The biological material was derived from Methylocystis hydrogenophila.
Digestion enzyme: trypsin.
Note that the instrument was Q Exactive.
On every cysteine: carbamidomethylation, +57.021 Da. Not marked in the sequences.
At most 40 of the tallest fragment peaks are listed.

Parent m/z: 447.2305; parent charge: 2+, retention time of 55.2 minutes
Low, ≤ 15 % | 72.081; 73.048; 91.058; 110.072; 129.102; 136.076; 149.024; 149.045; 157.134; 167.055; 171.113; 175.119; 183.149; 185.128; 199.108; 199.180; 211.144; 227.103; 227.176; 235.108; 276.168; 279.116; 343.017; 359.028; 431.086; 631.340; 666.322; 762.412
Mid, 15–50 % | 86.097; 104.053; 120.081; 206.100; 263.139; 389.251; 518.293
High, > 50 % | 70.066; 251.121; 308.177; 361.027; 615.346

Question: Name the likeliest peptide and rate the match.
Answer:
1. MFPEITR: almost certain, 99%

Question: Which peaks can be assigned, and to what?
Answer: 70.066: imm. P | 86.097: imm. L/I | 104.053: imm. M | 120.081: imm. F | 175.119: y1 | 199.108: int. PE-CO | 227.103: int. PE | 251.121: a2 | 276.168: y2 | 279.116: b2 | 308.177: y5^2 | 389.251: y3 | 518.293: y4 | 615.346: y5 | 762.412: y6